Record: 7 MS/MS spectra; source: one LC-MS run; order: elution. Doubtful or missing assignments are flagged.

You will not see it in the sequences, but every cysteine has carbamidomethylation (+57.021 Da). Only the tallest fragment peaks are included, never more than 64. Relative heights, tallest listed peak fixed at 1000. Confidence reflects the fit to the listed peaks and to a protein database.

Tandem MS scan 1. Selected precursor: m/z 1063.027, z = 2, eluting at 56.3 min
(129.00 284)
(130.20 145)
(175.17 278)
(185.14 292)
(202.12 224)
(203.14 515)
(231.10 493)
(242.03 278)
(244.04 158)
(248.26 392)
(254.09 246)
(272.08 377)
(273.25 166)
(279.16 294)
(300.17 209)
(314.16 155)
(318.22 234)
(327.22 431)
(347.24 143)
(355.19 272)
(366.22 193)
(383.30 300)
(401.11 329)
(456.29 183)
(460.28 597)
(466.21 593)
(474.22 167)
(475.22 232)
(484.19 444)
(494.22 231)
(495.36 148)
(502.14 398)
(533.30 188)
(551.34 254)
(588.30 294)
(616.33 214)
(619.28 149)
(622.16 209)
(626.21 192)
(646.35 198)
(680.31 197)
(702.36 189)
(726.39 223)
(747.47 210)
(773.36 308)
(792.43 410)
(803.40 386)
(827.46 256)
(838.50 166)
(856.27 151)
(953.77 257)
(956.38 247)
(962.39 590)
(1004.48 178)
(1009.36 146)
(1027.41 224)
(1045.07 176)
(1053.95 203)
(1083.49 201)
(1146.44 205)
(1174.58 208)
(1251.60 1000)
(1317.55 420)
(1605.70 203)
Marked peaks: 248.26 y2 +TK | 460.28 y4 +PD | 588.30 y5 +K | 702.36 y6 +N | 773.36 y7 +A | 1083.49 y9 +FY | 1251.60 y11 +PA | 626.21 y11^2+ | 1605.70 y15 | 803.40 y15^2+ | 231.10 b2 +TE | 318.22 b3 +S | 129.00 y1-H2O | 300.17 b3-H2O | 401.11 b4-H2O | 502.14 b5-H2O | 203.14 a2 | 1053.95 precursor-H2O^2+
Suggested sequence: TESTTPSGLPAFYANKPDTK
How sure: 0.99
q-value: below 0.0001

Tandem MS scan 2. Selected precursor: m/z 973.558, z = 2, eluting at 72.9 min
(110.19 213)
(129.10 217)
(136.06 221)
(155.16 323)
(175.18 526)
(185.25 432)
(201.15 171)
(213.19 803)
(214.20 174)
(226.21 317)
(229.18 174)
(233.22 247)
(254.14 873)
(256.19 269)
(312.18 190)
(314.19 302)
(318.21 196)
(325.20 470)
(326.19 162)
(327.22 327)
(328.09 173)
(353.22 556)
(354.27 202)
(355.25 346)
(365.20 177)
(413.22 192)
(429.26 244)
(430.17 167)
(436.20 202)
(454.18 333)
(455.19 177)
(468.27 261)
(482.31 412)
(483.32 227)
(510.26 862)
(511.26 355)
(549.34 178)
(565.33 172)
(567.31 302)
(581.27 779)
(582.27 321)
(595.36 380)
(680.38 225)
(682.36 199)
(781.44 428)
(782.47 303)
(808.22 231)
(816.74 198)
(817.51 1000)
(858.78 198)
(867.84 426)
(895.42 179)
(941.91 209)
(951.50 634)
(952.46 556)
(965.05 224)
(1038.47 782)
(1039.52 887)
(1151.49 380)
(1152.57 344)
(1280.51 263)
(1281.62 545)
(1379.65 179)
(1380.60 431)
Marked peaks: 175.18 y1 +R | 312.18 y2 +H | 413.22 y3 +T | 510.26 y4 +P | 581.27 y5 +A | 680.38 y6 +V | 781.44 y7 +T | 951.50 y9 +GL | 1038.47 y10 +S | 1151.49 y11 +L | 1379.65 y13 +VE | 213.19 b2 +LV | 314.19 b3 +T | 468.27 b5 +PG | 567.31 b6 +V | 549.34 b6-H2O | 185.25 a2 | 110.19 immonium H | 511.26 y4 M+1 | 582.27 y5 M+1 | 1152.57 y11 M+1
Suggested sequence: LVTPGVVELSGLTVAPTHR
How sure: 0.99
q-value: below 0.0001

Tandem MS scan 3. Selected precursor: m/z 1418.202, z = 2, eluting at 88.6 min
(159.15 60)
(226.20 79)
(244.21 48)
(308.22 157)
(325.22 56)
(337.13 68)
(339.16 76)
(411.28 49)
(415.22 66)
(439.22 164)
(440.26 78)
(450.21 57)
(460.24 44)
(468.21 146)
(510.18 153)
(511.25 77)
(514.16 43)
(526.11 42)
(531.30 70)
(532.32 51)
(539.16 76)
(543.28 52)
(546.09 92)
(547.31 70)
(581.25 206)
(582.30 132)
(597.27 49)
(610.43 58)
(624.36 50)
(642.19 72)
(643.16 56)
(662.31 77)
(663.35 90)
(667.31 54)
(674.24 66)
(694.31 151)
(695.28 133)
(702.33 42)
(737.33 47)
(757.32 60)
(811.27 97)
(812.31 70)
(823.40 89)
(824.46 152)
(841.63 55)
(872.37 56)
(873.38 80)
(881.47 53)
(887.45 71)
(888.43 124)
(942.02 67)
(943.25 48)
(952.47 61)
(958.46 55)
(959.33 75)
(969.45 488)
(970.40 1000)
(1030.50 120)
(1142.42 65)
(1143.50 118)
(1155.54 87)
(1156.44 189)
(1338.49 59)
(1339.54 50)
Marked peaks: 244.21 y2 +PK | 415.22 y4 +GN | 674.24 y6 +MQ | 811.27 y7 +H | 1142.42 y10 +SLM | 1338.49 y12 +PV | 514.16 b5 | 642.19 b7 +GA | 226.20 y2-H2O | 624.36 b7-H2O | 737.33 b8-H2O | 1339.54 y12 M+1
Suggested sequence: SLSEPGALEAAAETGLPVSLMHMQGNPK
How sure: 0.90
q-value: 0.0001

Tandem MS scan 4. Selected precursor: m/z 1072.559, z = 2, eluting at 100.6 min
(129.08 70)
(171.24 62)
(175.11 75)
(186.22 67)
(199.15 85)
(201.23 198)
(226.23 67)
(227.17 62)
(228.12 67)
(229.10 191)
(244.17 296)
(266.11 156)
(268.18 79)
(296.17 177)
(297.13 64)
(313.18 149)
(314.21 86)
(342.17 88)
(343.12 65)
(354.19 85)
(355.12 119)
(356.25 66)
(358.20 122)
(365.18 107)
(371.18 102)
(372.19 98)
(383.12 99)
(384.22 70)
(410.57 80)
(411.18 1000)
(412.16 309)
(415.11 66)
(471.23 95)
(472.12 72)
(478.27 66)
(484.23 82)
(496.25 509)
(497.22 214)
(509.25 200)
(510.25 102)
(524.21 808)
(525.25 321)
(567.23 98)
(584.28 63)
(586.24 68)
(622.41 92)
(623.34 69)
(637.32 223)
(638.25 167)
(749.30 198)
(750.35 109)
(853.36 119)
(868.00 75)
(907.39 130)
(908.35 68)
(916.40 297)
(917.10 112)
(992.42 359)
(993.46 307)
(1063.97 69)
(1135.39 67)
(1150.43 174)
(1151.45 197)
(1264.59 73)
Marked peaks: 244.17 y2 +PK | 372.19 y3 +Q | 509.25 y4 +H | 622.41 y5 +I | 992.42 y8 +PCL | 1150.43 y10 +GT | 296.17 b3 +(-17.03)-QAI | 411.18 b4 +D | 524.21 b5 +I | 637.32 b6 +L | 129.08 y1-H2O | 226.23 y2-H2O | 354.19 y3-H2O | 355.12 y3-NH3 | 749.30 b7-NH3 | 1135.39 b11-NH3 | 268.18 a3 | 383.12 a4 | 496.25 a5 | 853.36 a8 | 412.16 b4 M+1 | 525.25 b5 M+1 | 750.35 b7-NH3 M+1
Suggested sequence: (-17.03)-QAIDILEDLGTPCLIHQPK
How sure: 0.99
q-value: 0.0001

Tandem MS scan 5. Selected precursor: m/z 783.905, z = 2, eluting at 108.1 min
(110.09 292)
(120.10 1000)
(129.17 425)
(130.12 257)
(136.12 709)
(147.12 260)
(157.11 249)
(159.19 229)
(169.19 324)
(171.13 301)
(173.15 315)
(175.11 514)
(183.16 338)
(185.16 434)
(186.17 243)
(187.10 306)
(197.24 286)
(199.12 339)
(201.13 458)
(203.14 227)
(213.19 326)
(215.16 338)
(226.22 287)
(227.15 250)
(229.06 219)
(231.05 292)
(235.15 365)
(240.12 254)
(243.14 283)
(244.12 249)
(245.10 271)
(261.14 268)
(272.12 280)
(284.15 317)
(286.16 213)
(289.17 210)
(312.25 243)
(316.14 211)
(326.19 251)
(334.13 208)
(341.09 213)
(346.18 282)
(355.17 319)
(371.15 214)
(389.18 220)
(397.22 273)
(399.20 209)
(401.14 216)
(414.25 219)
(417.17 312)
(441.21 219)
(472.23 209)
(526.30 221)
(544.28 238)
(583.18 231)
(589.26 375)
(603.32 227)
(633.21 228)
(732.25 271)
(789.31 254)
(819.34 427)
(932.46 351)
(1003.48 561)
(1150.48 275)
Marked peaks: 175.11 y1 +R | 389.18 y3 +IT | 603.32 y5 +LT | 732.25 y6 +E | 819.34 y7 +S | 932.46 y8 +L | 1003.48 y9 +A | 231.05 b2 +TE | 346.18 b3 +D | 417.17 b4 +A | 157.11 y1-H2O | 371.15 y3-H2O | 472.23 y4-H2O | 203.14 a2 | 1150.48 y10 or a11 | 120.10 immonium F
Suggested sequence: TEDAFALSELTITR
How sure: 0.99
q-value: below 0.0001

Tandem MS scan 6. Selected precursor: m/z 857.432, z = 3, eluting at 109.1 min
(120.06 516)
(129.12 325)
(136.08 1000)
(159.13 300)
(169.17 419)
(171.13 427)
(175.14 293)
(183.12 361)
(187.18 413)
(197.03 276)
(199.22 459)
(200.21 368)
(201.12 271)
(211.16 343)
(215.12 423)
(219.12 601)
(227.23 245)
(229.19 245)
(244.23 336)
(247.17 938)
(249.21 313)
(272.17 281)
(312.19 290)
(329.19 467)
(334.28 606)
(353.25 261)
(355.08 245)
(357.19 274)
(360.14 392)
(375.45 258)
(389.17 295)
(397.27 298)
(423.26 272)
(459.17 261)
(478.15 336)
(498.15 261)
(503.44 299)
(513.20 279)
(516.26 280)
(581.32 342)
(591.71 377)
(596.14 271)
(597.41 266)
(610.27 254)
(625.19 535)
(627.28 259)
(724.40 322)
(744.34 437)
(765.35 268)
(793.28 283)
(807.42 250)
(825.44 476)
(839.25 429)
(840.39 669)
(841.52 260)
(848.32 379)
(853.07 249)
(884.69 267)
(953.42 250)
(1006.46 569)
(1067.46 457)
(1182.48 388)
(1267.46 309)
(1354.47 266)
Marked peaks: 423.26 y3 +IYK | 329.19 y5^2+ +YA | 229.19 b5^2+ | 884.69 b9 | 1182.48 b13 | 591.71 b13^2+ | 1354.47 b15 +GD | 129.12 y1-H2O | 136.08 immonium Y | 159.13 immonium W
Suggested sequence: QASLGAWVAIAGGGDPYEVAYAIYK
How sure: 0.55

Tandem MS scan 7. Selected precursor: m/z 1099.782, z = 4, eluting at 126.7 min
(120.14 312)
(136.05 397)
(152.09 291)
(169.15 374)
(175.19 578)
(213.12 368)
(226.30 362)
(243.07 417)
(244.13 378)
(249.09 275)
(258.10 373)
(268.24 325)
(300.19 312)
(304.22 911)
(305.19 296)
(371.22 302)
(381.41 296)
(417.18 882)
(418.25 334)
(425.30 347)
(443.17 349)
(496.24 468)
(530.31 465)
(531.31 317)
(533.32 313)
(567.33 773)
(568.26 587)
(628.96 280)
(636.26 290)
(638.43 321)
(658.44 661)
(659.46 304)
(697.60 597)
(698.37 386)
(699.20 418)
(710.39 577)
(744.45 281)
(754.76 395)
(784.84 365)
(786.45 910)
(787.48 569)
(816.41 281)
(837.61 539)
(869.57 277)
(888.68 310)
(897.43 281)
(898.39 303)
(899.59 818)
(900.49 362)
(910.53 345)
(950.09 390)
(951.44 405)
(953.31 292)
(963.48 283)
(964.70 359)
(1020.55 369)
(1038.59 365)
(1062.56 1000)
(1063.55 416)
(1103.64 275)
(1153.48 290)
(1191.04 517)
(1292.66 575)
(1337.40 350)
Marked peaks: 175.19 y1 +R | 304.22 y2 +E | 417.18 y3 +L | 530.31 y4 +L | 658.44 y5 +Q | 786.45 y6 +Q | 899.59 y7 +L | 1062.56 y8 +Y | 1292.66 y10 +TE | 169.15 b2 +AP | 268.24 b3 +V | 567.33 b5 +WL | 638.43 b6 +A | 837.61 b8 +AQ | 951.44 b9 +N | 1038.59 b10 +S | 120.14 immonium F | 136.05 immonium Y | 418.25 y3 M+1 | 659.46 y5 M+1 | 787.48 y6 M+1 | 900.49 y7 M+1 | 1063.55 y8 M+1
Suggested sequence: APVWLAAQNSLNQLSEQCGEEFTSSQEVTEYLQQLLER
How sure: 0.90
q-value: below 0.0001

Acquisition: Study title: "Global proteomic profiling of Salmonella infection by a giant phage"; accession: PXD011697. Sampled organism(s): Salmonella phage SPN3US. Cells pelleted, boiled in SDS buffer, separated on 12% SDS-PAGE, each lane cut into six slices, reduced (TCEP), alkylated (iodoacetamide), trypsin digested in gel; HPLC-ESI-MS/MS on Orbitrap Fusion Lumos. Sample details: material: cells; medium: M9CA medium with glucose. The digestion used trypsin. Source instrument: Orbitrap Fusion Lumos. Fragment masses are of low resolution, good to about 0.5 m/z.